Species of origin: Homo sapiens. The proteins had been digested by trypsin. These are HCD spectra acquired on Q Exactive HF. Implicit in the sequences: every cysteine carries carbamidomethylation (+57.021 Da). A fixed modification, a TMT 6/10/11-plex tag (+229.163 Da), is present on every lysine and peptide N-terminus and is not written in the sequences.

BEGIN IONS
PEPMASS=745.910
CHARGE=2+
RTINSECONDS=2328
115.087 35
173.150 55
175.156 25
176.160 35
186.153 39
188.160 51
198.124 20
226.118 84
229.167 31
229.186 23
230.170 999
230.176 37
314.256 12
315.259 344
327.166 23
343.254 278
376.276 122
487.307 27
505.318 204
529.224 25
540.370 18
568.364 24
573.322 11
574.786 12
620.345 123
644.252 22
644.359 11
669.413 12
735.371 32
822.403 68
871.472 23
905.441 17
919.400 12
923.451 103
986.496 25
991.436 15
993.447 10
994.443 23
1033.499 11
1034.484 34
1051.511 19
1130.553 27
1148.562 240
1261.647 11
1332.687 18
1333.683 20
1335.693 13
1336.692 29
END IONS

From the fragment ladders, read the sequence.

The precursor at m/z 745.910, charge 2+, has a neutral mass of 1489.805 Da.

Reading the y ions from the C-terminus, with water plus a proton (19.018) as the start:
y1 376.276: +357.258 = K(+229.16)
y2 505.318: +129.042 = E
y3 620.345: +115.027 = D
y4 735.371: +115.026 = D
y5 822.403: +87.032 = S
y6 923.451: +101.048 = T
y7 1051.511: +128.060 = Q
y8 1148.562: +97.051 = P
End of the y ladder to MH+: 342.25 = L/I with the terminal +229.16

b series, N-terminal residue first, counted from a proton (1.007):
b1 343.254: +342.247 = L/I with the terminal +229.16
b3 568.364: +225.110 = possibly P + Q (order not shown)
b4 669.413: +101.049 = T
b6 871.472: +202.059 = possibly A + M, or D + S (order not shown)
b7 986.496: +115.024 = D
Last b ion to whole peptide (MH+, less water): 486.31 = possibly E + K(+229.16) (order not shown)

Result: LPQTSDDEK, 1489.803 Da (calculated). Telling L from I takes more than these masses.

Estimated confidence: 99%
Interpreted peaks:
| m/z | ion |
|---|---|
| 230.170 | whole tag |
| 315.259 | a1 |
| 343.254 | b1 |
| 1148.562 | y8 |
| 505.318 | y2 |
| 620.345 | y3 |
| 376.276 | y1 |
| 923.451 | y6 |
| 226.118 | int(PQ) |
| 822.403 | y5 |
| 1034.484 | y7-17 |
| 735.371 | y4 |
| 1130.553 | y8-18 |
| 487.307 | y2-18 |
| 986.496 | b7 |
| 529.224 | int(PQTSD) |
| 568.364 | b3 |
| 327.166 | int(PQT) |
| 871.472 | b6 |
| 644.252 | int(PQTSDD) |
| 198.124 | int(PQ-28) |
| 1051.511 | y7 |
| 540.370 | a3 |
| 905.441 | y6-18 |
| 669.413 | b4 |
| 574.786 | y8^2 |
| 1033.499 | y7-18 |